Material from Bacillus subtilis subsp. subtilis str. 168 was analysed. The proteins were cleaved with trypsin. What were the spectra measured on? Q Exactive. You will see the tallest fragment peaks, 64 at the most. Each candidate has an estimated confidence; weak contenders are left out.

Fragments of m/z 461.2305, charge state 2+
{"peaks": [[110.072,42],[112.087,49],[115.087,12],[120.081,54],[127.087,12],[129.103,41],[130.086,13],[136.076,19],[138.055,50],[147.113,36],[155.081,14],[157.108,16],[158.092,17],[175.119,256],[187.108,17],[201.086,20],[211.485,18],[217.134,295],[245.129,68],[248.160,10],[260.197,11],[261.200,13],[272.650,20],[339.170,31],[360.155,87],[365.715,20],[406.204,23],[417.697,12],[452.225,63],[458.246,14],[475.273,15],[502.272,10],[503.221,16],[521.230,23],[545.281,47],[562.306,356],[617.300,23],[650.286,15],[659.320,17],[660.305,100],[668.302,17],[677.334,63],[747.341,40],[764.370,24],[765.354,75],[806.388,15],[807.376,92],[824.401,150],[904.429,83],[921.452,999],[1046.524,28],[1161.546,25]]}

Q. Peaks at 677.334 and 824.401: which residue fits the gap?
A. Subtraction gives 147.067, which matches the residue mass of phenylalanine (F) (147.068).

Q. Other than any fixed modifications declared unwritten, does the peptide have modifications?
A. Nope.

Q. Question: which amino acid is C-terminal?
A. Arginine, i.e. R.

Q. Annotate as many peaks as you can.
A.
* 112.087 = R-NH3 immonium
* 120.081 = F immonium
* 157.108 = y1-H2O
* 158.092 = y1-NH3
* 175.119 = y1
* 217.134 = a2
* 245.129 = b2
* 272.650 = y5-H2O++
* 339.170 = y6++
* 360.155 = b3
* 452.225 = precursor-H2O++
* 458.246 = y4-NH3
* 475.273 = y4
* 545.281 = y5-NH3
* 562.306 = y5
* 659.320 = y6-H2O
* 660.305 = y6-NH3
* 677.334 = y6
* 747.341 = b7
* 806.388 = y7-H2O
* 807.376 = y7-NH3
* 824.401 = y7
* 921.452 = precursor

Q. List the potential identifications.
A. PFDSSGRR (prob. 99%)

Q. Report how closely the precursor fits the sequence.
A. Computed m/z 461.2305, giving 0.0 ppm error.